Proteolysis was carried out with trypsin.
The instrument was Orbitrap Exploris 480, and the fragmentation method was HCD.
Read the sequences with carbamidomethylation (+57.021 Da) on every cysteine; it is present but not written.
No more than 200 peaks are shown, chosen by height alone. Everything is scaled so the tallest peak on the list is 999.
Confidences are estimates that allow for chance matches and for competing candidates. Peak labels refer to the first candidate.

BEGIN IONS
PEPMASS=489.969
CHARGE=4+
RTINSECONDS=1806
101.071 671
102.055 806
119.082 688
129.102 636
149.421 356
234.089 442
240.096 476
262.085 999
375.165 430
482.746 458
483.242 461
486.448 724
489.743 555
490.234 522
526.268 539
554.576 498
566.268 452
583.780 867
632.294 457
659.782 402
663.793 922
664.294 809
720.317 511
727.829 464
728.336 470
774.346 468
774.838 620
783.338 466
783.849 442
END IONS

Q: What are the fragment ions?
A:
- 482.746: y7^2
- 526.268: y8^2
- 583.780: y9^2
- 663.793: y10^2
- 727.829: y11^2
- 262.085: b2
- 375.165: b3
- 129.102: y1-18
- 783.338: y12-17^2
- 234.089: a2
- 101.071: immonium Q
- 102.055: immonium E
- 664.294: y10^2 M+1
- 728.336: y11^2 M+1

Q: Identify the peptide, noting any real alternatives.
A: TCLQQCDSM(+15.99)KQEREK (99%)

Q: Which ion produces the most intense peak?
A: It is b2 at m/z 262.085: the first 2 residues (TC), charge 1+.

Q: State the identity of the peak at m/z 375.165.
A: The ion b3 gives the peak at m/z 375.165; it corresponds to the first 3 residues (TCL), charge 1+.

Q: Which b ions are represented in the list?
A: b2 and b3.